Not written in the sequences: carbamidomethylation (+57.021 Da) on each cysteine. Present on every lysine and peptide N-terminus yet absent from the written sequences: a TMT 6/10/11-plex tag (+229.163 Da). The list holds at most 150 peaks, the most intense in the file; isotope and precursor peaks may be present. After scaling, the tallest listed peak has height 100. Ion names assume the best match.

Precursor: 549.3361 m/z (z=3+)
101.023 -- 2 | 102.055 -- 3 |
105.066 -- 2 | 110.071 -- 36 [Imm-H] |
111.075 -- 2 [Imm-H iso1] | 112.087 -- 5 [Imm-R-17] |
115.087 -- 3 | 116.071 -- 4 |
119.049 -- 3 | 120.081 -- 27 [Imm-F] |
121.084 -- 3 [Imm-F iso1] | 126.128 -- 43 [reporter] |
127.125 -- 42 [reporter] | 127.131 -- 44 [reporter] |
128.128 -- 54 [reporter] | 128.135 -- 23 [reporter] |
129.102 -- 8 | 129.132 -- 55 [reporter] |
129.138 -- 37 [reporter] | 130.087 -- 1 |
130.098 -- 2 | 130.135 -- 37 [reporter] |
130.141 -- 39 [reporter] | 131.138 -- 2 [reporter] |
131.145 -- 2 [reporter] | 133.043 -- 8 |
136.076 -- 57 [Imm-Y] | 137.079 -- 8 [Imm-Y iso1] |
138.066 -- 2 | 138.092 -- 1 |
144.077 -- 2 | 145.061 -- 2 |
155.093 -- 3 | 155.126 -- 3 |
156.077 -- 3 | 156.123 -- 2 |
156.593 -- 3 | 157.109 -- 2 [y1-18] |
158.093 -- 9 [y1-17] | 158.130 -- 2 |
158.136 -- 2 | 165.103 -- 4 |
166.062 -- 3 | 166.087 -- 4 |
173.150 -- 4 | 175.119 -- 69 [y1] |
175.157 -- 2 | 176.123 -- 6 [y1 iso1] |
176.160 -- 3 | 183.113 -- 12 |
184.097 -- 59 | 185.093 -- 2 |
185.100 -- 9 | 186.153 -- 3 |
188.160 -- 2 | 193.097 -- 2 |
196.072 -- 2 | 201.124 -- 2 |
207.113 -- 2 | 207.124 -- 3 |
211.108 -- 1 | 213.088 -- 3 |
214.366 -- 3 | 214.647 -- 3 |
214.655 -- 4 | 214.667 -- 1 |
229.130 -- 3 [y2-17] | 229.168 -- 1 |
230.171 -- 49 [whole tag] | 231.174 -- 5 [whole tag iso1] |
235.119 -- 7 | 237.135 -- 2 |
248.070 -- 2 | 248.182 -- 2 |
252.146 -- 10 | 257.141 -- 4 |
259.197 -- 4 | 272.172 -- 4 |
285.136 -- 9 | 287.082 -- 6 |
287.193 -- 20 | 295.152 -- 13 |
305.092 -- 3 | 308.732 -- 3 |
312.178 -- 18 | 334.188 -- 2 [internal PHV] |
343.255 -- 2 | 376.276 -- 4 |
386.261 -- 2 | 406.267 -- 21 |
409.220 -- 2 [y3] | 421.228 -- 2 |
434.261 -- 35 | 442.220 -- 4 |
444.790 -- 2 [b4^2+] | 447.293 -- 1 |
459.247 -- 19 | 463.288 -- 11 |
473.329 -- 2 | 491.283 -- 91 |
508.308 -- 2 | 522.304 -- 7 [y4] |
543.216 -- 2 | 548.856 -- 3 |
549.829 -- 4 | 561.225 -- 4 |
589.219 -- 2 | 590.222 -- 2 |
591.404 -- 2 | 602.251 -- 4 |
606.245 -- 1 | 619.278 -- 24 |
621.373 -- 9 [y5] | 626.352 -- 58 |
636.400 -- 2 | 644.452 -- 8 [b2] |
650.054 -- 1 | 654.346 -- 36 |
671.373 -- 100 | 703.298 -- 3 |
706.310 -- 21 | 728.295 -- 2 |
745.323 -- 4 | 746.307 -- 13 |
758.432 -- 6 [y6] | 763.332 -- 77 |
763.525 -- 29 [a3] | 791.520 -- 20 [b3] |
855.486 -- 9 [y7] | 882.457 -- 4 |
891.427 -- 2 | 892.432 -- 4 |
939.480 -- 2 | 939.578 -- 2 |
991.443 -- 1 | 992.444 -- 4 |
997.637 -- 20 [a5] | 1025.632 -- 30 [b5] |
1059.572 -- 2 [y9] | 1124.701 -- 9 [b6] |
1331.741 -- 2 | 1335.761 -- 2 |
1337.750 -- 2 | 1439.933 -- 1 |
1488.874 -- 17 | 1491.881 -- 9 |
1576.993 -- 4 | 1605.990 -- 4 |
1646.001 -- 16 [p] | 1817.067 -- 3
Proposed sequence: KGFPHVIYAR, 0.99
Molecular formula: C73[13C]8H126N18[15N]2O16; Precursor mass error: -0.3 ppm; Matched intensity: 47%; Species: Homo sapiens; Residues the ladder does not order: Y8-A9

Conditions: The origin of the sample is Homo sapiens. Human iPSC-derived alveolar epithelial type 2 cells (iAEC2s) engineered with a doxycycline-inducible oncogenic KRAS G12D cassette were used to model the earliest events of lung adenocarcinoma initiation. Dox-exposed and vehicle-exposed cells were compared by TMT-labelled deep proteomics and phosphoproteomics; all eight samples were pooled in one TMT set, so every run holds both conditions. Sample conditions: strain: iPSC line with NKX2-1 GFP and SFTPC tdTomato reporters; material: iPSC-derived alveolar epithelial type 2 cells; genotype: doxycycline-inducible KRAS G12D in AAVS1; extract: whole proteome; tmt mix: doxycycline vs vehicle. Protein cleavage by trypsin. Spectra from Q Exactive HF-X. Multiply charged fragments may be listed at their singly charged m/z, since the data were charge-deconvoluted.